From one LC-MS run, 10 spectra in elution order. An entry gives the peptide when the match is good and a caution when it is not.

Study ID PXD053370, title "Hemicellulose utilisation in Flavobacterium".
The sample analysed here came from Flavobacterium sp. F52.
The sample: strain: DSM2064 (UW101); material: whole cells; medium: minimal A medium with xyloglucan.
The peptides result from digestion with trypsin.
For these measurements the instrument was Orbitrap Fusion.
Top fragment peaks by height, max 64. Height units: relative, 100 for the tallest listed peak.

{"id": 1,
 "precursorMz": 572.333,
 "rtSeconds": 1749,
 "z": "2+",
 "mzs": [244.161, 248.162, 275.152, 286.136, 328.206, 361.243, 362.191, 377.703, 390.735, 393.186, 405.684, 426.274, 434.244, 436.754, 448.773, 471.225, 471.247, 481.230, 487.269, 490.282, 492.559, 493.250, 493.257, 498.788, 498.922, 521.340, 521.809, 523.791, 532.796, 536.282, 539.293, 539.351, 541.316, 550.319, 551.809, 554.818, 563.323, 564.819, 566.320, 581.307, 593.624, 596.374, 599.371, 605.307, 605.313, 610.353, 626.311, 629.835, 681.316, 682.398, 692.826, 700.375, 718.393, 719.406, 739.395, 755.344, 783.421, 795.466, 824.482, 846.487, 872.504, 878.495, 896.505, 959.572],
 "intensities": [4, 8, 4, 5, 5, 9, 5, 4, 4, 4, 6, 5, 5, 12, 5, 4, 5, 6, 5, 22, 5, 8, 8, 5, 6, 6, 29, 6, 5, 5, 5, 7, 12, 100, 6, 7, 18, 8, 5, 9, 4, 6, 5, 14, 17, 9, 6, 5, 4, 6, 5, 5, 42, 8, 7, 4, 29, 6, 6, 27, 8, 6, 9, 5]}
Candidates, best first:
  [Delta:H(2)C(2)]-TGLKLDELTK 0.65
Observed mass: 1142.651 Da
Assignments: y2 248.162; y3 361.243; b4 426.274; y4 490.282; b5-H2O 521.340; b5 539.351; prec-H2O²⁺ 563.323; y5 605.313; y6-H2O 700.375; y6 718.393; b7 783.421; y7 846.487; b8-H2O 878.495; b8 896.505; y8 959.572

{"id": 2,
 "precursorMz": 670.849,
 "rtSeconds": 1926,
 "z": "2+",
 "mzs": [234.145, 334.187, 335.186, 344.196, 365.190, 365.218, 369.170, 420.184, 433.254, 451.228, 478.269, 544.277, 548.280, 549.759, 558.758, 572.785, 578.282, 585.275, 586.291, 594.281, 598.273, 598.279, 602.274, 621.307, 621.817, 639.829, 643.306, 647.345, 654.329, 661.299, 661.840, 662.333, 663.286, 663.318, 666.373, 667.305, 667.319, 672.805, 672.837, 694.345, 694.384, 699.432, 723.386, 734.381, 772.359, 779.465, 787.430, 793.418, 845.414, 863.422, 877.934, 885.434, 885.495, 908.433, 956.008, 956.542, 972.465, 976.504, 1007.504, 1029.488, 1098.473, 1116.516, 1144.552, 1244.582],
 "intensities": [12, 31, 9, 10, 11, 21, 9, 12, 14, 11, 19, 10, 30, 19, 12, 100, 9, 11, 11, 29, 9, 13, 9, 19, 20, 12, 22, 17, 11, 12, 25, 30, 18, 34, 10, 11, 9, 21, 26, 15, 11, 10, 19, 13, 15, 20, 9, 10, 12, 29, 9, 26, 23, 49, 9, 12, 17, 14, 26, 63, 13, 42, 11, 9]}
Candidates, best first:
  [Delta:H(2)C(2)]-VAHVDVSEIMSK 0.65
Observed mass: 1339.683 Da
Assignments: y2 234.145; b3 334.187; y3 365.190; b4 433.254; HVDV internal 451.228; y4 478.269; b5 548.280; y10²⁺ 572.785; b6 647.345; prec-H2O²⁺ 661.840; prec-NH3²⁺ 662.333; y6 694.345; b7 734.381; y7 793.418; b8-H2O 845.414; b8 863.422; y8 908.433; b9 976.504; y9 1007.504; y10 1144.552

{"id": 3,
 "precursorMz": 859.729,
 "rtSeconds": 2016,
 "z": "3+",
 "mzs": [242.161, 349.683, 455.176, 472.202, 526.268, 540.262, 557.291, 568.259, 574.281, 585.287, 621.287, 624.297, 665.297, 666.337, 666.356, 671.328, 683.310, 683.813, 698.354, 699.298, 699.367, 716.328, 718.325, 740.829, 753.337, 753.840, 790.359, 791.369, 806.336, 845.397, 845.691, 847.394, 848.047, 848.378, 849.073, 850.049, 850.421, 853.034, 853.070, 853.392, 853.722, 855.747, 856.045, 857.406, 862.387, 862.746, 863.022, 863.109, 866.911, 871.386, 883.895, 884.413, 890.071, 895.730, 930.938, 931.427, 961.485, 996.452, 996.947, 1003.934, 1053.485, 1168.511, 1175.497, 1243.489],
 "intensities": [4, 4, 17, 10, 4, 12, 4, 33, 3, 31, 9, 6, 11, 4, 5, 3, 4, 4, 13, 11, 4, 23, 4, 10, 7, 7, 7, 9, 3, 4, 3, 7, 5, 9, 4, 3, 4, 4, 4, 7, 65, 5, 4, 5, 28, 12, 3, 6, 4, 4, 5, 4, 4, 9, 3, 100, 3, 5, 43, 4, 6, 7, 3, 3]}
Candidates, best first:
  QLDDIMPANVNTEMSN[Deamidated]HYNITR 0.60
  QLDDIMPANVN[Deamidated]TEMSNHYNITR 0.20
Observed mass: 2576.165 Da
Assignments (best match): b4-NH3 455.176; b4 472.202; a5 557.291; b5-NH3 568.259; b5 585.287; y5 666.356; y11²⁺ 683.813; b6-NH3 699.298; b6 716.328; y12²⁺ 740.829; y13²⁺ 790.359; y14²⁺ 847.394; prec-H2O³⁺ 853.722; b8 884.413; y16²⁺ 931.427; y17²⁺ 996.947; y18²⁺ 1053.485; y20²⁺ 1168.511

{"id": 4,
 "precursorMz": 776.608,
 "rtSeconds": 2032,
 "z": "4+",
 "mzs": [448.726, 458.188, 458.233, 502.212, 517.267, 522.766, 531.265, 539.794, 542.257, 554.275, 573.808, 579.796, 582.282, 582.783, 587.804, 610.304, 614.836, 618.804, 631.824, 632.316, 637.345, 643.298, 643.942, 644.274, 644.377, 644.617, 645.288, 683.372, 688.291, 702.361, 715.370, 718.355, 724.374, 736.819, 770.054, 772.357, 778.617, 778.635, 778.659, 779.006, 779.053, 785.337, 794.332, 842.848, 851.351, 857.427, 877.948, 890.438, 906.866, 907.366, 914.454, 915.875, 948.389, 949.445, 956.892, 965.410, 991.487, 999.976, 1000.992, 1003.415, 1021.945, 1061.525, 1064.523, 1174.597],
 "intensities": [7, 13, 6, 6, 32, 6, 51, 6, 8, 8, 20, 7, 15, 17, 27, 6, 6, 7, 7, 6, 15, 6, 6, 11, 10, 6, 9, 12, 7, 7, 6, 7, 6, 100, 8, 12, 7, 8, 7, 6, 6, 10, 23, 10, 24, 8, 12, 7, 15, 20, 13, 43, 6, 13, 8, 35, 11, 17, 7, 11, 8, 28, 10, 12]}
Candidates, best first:
  IGDDKNITGFIVENDPSN[Deamidated]GISMNEEEHK 0.80
Observed mass: 3102.403 Da
Assignments: b9-H2O²⁺ 448.726; VEND internal 458.188; y8²⁺ 502.212; b10²⁺ 531.265; y4 542.257; b11²⁺ 587.804; b12²⁺ 637.345; b6 643.298; y17³⁺ 643.942; y17³⁺ isotope 644.274; y12²⁺ 688.291; y13²⁺ 736.819; prec-NH3⁴⁺ 772.357; y6 785.337; y14²⁺ 794.332; y15-NH3²⁺ 842.848; y15²⁺ 851.351; b8 857.427; y16-H2O²⁺ 906.866; y16-NH3²⁺ 907.366; b9 914.454; y16²⁺ 915.875; y17-NH3²⁺ 956.892; y17²⁺ 965.410; y8 1003.415; y18²⁺ 1021.945; b10 1061.525; b11 1174.597

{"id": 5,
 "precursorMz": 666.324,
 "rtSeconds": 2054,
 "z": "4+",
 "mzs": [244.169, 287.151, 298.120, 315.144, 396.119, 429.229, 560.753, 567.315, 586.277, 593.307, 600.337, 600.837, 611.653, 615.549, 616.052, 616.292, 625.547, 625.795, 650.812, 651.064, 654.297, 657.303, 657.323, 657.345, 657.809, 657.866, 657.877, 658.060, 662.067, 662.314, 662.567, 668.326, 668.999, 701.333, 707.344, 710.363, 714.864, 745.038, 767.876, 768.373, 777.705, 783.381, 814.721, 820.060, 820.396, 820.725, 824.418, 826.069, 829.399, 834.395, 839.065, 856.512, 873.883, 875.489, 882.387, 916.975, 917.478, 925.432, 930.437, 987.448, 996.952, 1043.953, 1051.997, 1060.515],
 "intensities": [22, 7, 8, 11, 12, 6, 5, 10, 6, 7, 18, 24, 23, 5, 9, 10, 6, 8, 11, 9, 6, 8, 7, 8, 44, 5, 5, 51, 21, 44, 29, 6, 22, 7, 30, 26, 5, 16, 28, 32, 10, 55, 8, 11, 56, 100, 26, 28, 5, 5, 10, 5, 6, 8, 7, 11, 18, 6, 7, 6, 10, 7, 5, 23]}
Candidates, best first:
  WQDLN[Deamidated]GDGKIDGNDRDFLGTSLPK 0.80
Observed mass: 2661.267 Da
Assignments: a2 287.151; b2-NH3 298.120; b2 315.144; y10²⁺ 567.315; y17³⁺ 611.653; prec-NH3⁴⁺ 662.067; prec-NH3⁴⁺ isotope 662.314; prec-NH3⁴⁺ 2nd isotope 662.567; y19³⁺ 668.999; y20³⁺ 707.344; y13²⁺ 710.363; y21³⁺ 745.038; y14²⁺ 767.876; y14²⁺ isotope 768.373; y22³⁺ 783.381; y15²⁺ 824.418; y23³⁺ 826.069; y17²⁺ 916.975; y17²⁺ isotope 917.478; y20-NH3²⁺ 1051.997; y20²⁺ 1060.515

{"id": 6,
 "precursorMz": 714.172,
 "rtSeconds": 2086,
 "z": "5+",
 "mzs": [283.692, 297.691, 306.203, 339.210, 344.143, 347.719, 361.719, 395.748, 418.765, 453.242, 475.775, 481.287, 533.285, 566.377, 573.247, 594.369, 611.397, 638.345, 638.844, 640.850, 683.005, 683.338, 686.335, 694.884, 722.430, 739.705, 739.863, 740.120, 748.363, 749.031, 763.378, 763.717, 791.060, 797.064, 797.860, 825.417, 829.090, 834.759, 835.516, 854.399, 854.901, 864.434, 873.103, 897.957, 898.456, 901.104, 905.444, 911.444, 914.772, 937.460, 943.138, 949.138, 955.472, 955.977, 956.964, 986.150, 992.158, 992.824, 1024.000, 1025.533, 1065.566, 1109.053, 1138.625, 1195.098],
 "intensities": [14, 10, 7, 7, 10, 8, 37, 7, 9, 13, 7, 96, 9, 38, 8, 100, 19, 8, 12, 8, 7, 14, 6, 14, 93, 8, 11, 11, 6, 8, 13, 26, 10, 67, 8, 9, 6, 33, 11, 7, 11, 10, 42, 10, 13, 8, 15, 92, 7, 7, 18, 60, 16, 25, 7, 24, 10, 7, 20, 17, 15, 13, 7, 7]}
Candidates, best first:
  IRPNIQLDDITAGIHN[Deamidated]NYELHLEQVEQHKK 0.70
  IRPNIQLDDITAGIHNN[Deamidated]YELHLEQVEQHKK 0.30
Observed mass: 3565.824 Da
Assignments (best match): b5²⁺ 297.691; LDD internal 344.143; b6²⁺ 361.719; PNIQ internal 453.242; b8²⁺ 475.775; b4 481.287; b9²⁺ 533.285; a5 566.377; b5 594.369; y10²⁺ 638.345; y10²⁺ isotope 638.844; y16³⁺ 683.005; y16³⁺ isotope 683.338; y11²⁺ 694.884; b6 722.430; y18³⁺ 739.705; y19³⁺ 763.378; y19³⁺ isotope 763.717; y20³⁺ 797.064; y21³⁺ 834.759; b7 835.516; y22³⁺ 873.103; y14²⁺ 897.957; y14²⁺ isotope 898.456; y23³⁺ 911.444; y24³⁺ 949.138; y15²⁺ 955.472; y15²⁺ isotope 955.977; y16²⁺ 1024.000; y8 1025.533; b9 1065.566; y18²⁺ 1109.053; y9 1138.625; y20²⁺ 1195.098

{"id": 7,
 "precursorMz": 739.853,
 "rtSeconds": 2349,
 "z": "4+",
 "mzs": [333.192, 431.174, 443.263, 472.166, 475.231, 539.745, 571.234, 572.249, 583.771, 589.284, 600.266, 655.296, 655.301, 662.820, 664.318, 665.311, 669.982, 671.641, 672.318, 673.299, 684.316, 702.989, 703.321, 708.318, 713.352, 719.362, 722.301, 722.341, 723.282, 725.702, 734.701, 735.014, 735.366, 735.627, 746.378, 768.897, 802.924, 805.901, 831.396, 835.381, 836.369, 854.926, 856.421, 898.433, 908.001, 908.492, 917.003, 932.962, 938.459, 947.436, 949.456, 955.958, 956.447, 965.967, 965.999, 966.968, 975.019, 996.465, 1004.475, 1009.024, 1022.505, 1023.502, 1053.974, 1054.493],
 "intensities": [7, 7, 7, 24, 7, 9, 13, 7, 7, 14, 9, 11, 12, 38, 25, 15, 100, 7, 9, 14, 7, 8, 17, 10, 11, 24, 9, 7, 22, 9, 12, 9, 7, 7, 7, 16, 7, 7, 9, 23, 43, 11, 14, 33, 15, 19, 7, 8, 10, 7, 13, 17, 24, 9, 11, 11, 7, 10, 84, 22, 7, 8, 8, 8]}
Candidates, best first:
  ELIN[Deamidated]SDYIPDSGDVIFVNNHLC[Carbamidomethyl]AHGR 0.70
  ELINSDYIPDSGDVIFVNNHLC[Carbamidomethyl]AHGR selected as M+1 0.15
Observed mass: 2955.383 Da
Assignments (best match): IN[Deamidated]SD internal 431.174; PDSGD internal 472.166; FVNN internal 475.231; y9²⁺ 539.745; PDSGDV internal 571.234; y10²⁺ 589.284; y5 600.266; b6-H2O 655.296; y11²⁺ 662.820; y18³⁺ 669.982; b6 673.299; y6 713.352; y12²⁺ 719.362; y13²⁺ 768.897; b7 836.369; y15²⁺ 854.926; y16²⁺ 898.433; y8-NH3 947.436; b8 949.456; y17²⁺ 955.958; y18²⁺ 1004.475

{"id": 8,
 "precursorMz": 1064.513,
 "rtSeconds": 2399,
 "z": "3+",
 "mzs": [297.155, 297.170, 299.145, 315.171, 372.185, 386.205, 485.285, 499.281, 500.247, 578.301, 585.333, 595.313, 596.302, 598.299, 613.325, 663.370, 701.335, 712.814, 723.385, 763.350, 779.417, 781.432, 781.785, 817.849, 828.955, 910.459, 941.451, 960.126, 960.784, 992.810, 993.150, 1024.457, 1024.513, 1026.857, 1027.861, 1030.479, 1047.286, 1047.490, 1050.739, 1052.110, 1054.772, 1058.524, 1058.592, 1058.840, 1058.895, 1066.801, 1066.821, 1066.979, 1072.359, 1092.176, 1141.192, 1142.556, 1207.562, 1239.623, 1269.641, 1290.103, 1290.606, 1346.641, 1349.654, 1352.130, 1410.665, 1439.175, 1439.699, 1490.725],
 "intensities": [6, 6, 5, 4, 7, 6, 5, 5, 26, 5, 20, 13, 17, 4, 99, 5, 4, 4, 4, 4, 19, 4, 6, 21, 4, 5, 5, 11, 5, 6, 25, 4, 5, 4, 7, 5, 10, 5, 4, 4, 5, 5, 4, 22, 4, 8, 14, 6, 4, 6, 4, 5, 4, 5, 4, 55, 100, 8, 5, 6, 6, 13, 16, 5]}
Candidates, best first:
  NTVGQIPAEGGIIHGLPNELYDNSSEFYR[Deamidated] 0.35
  NTVGQIPAEGGIIHGLPN[Deamidated]ELYDNSSEFYR 0.30
  NTVGQIPAEGGIIHGLPNELYDN[Deamidated]SSEFYR 0.20
Observed mass: 3190.517 Da
Assignments (best match): b3-H2O 297.155; b3 315.171; b4 372.185; b5 500.247; a6 585.333; b6-H2O 595.313; b6-NH3 596.302; b6 613.325; b16²⁺ 779.417; b8 781.432; y13²⁺ 817.849; b9 910.459; y27³⁺ 992.810; b11 1024.513; prec-H2O³⁺ 1058.524; prec-NH3³⁺ 1058.840; y23²⁺ 1290.103; y23²⁺ isotope 1290.606; y24²⁺ 1346.641; y25²⁺ 1410.665; y26²⁺ 1439.175

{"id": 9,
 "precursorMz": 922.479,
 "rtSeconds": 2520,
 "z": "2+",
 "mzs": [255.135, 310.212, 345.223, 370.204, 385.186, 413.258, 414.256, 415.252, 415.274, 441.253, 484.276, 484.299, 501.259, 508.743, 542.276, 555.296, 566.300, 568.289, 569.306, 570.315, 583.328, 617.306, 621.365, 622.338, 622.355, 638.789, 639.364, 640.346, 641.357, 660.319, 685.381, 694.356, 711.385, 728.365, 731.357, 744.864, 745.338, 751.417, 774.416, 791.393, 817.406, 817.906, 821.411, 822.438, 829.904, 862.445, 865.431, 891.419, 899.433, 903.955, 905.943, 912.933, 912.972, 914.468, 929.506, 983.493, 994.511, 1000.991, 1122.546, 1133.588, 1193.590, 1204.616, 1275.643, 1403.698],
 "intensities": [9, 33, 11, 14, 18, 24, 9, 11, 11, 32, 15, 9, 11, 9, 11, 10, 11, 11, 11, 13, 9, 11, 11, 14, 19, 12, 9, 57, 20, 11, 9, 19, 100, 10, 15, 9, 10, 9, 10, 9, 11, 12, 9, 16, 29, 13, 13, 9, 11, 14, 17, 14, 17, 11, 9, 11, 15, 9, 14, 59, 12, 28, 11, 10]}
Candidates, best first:
  PLVMQAAPADVYAQIEK 0.90
Modifications: none
Formula: C83H134N20O25S
Share of listed intensity explained: 46%
Bond coverage: 7 of 16
Observed mass: 1842.943 Da
Order not shown by the fragments: P1-L2, P8-D10, V11-K17
Assignments: b3 310.212; a4 413.258; b4 441.253; b5 569.306; y5-H2O 570.315; b6-H2O 622.338; b6 640.346; b7-NH3 694.356; b7 711.385; y15²⁺ 817.406; y15²⁺ isotope 817.906; b9-NH3 862.445; y16-NH3²⁺ 865.431; b10 994.511; y10 1133.588; y11 1204.616; y12 1275.643; y13 1403.698

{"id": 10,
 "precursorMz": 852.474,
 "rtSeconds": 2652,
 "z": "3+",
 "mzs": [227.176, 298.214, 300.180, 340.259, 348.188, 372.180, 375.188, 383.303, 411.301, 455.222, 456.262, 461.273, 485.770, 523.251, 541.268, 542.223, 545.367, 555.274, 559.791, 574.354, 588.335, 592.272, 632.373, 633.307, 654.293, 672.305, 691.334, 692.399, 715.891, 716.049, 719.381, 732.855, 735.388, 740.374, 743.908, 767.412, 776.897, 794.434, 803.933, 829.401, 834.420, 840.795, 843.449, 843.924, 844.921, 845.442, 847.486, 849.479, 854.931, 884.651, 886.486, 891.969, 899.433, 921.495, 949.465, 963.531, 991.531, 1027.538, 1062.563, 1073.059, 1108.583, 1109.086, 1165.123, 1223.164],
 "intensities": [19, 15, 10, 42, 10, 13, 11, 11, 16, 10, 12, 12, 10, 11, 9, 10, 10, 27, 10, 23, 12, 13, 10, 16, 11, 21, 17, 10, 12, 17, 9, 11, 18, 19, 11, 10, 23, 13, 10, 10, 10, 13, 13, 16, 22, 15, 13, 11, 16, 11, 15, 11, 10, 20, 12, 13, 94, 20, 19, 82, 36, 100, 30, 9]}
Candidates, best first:
  ILLAYGGGSIFKN[Deamidated]GIYDQVITALK 0.70
Observed mass: 2554.400 Da
Assignments: b2 227.176; LLA internal 298.214; b3 340.259; a4 383.303; b4 411.301; LLAY internal 461.273; y5 545.367; b5 574.354; y19²⁺ 991.531; b20²⁺ 1062.563; y20²⁺ 1073.059; y21²⁺ 1108.583; y22²⁺ 1165.123